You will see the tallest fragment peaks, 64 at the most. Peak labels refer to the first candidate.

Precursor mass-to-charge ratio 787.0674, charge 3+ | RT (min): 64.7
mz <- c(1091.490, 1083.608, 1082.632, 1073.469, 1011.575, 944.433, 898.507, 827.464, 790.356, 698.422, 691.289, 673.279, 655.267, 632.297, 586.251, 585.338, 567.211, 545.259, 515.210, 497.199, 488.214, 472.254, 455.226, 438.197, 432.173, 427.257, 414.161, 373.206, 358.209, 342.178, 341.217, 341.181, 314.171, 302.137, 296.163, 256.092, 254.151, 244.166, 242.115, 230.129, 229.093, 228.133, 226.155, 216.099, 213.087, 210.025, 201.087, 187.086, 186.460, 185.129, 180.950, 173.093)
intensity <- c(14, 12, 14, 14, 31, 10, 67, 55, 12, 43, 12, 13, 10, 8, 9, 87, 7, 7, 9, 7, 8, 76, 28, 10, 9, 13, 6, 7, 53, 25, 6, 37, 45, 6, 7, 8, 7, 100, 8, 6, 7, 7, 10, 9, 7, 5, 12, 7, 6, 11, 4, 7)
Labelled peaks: 244.166 [y2 +PK], 358.209 [y3 +N], 472.254 [y4 +N], 585.338 [y5 +I], 698.422 [y6 +L], 827.464 [y7 +E], 898.507 [y8 +A], 1011.575 [y9 +L], 1082.632 [y10 +A], 216.099 [b3 +SAG], 432.173 [b5 +TD], 691.289 [b8 +STA], 790.356 [b9 +V], 1091.490 [b12 +ATE], 226.155 [y2-H2O], 341.181 [y3-NH3], 455.226 [y4-NH3], 414.161 [b5-H2O], 673.279 [b8-H2O], 944.433 [b11-H2O], 1073.469 [b12-H2O], 173.093 [TA internal], 185.129 [AL internal], 201.087 [AE internal], 228.133 [IN internal], 229.093 [NN internal], 296.163 [LAE-H2O internal], 302.137 [ATE internal], 314.171 [LAE internal], 341.217 [LIN internal], 342.178 [INN internal], 427.257 [LAEL internal], 488.214 [ATEW internal]
First choice: SAGTDSTAVATEWALAELINNPK (0.99)
Mass error: +4.3 ppm; Cleavages seen: 14 of 22; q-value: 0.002; Neutral mass: 2358.180 Da; Peptide ends: one end was not made by the enzyme; Order not fixed by the main ion series: S1-G3, T4-D5, S6-A8, A10-E12, P22-K23

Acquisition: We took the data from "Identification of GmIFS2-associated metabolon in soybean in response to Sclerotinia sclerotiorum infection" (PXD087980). The analysed material came from Glycine max. The sample: strain: Williams 82; material: stem; genotype: GmIFS2-YFP transgenic; treatment: Sclerotinia sclerotiorum infection; extract: anti-GFP co-immunoprecipitation. Proteolysis: trypsin. Instrument: Q Exactive.